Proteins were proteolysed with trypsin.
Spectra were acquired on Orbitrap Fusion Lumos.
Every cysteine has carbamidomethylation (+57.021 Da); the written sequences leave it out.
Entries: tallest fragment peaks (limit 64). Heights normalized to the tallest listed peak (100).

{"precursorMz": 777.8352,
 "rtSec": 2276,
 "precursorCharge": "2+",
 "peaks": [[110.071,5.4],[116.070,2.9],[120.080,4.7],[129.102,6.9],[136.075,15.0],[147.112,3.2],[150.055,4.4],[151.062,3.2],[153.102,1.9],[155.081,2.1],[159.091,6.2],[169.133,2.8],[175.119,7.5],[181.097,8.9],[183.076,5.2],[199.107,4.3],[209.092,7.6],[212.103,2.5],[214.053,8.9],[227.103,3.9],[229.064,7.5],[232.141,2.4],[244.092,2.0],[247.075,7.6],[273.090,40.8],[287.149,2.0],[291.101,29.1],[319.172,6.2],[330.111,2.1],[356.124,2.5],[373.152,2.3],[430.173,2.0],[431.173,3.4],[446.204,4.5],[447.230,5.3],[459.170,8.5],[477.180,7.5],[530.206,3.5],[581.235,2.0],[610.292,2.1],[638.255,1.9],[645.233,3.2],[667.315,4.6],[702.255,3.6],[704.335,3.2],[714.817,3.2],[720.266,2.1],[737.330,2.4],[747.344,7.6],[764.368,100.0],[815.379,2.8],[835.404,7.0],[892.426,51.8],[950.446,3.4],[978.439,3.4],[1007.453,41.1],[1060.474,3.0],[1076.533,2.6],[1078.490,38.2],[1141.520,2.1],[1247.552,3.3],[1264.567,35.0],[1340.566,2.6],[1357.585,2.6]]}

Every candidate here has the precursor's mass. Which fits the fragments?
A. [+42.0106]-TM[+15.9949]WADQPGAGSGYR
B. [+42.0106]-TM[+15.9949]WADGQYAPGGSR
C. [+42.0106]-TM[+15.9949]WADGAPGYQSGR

Option C: [+42.0106]-TM[+15.9949]WADGAPGYQSGR. b and y ions with a match: 10 for A, 10 for B and 15 for C.

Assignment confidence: very likely
Fragment assignments:
* 175.119 = y1 +R
* 232.141 = y2 +G
* 319.172 = y3 +S
* 447.230 = y4 +Q
* 610.292 = y5 +Y
* 667.315 = y6 +G
* 764.368 = y7 +P
* 835.404 = y8 +A
* 892.426 = y9 +G
* 1007.453 = y10 +D
* 1078.490 = y11 +A
* 1264.567 = y12 +W
* 291.101 = b2 +[+42.0106]-TM[+15.9949]
* 477.180 = b3 +W
* 720.266 = b6 +ADG
* 747.344 = y7-NH3
* 1060.474 = y11-H2O
* 1247.552 = y12-NH3
* 227.103 = b2-CH4SO
* 273.090 = b2-H2O
* 459.170 = b3-H2O
* 530.206 = b4-H2O
* 645.233 = b5-H2O
* 702.255 = b6-H2O
* 116.070 = a1
* 155.081 = PG internal
* 244.092 = ADG internal
* 373.152 = WAD internal
* 430.173 = WADG internal
* 446.204 = PGYQ internal
* 136.075 = imm(Y)
* 159.091 = imm(W)